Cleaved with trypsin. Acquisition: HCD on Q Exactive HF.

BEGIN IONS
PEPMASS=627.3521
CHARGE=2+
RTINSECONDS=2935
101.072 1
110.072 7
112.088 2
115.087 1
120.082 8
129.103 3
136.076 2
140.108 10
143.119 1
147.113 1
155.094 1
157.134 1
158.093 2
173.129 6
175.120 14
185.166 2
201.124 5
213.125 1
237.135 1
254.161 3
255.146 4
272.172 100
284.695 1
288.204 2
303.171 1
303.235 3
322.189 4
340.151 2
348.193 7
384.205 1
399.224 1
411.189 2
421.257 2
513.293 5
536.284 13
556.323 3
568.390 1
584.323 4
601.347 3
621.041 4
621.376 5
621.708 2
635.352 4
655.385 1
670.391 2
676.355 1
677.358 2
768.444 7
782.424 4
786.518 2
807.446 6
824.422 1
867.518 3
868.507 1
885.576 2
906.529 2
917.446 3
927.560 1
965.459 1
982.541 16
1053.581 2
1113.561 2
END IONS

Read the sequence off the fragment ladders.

The precursor's neutral mass is 1252.690 Da, given m/z 627.3521 and charge 2+.

From the C-terminus, the y series, with water plus one proton (19.018) as its origin:
y1 175.120: +156.102 = R
y2 272.172: +97.052 = P
y 670.391: +398.219 = a stretch that the mass alone does not identify
y 807.446: +137.055 = H
y 1053.581: +246.135 = a gap consistent with F + V
What is left from the last y ion to MH+: 200.12 = a gap consistent with L/I + S, or T + V

The b-ion series, read from the N-terminus, with a start of 1.007 (one proton):
b2 201.124: +200.117 = a gap consistent with L/I + S, or T + V
b3 348.193: +147.069 = F
b5 584.323: +236.130 = a gap consistent with H + V
b 768.444: +184.121 = a gap consistent with A + L/I
b 867.518: +99.074 = V
b 982.541: +115.023 = D
Remaining mass between the last b ion and MH+ - H2O: 253.15 = a gap consistent with P + R

b 348.193 plus y 807.446 differs from the neutral mass plus two protons by 99.07 = V

Combined: (200.117 Da)FVH(184.121 Da)VDPR. These steps give only the mass of each gap.

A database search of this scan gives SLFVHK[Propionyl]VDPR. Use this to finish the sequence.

- SL: calculated 200.116, observed 200.117
- K[Propionyl]: calculated 184.121, observed 184.121
Peptide mass: 1252.693 Da (calculated).

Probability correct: 0.90
Interpreted peaks: 175.12 [y(1)], 272.17 [y(2)], 670.39 [y(5)], 807.45 [y(6)], 1053.58 [y(8)], 201.12 [b(2)], 348.19 [b(3)], 584.32 [b(5)], 768.44 [b(6)], 867.52 [b(7)], 982.54 [b(8)], 158.09 [y(1)-17], 254.16 [y(2)-18], 255.15 [y(2)-17], 173.13 [a(2)], 556.32 [a(5)], 237.14 [int. VH], 322.19 [int. HK[Propionyl]], 384.21 [int. FVH], 399.22 [int. K[Propionyl]VD], 421.26 [int. VHK[Propionyl]], 536.28 [int. HK[Propionyl]VD], 110.07 [immonium H], 112.09 [immonium R-17], 120.08 [immonium F]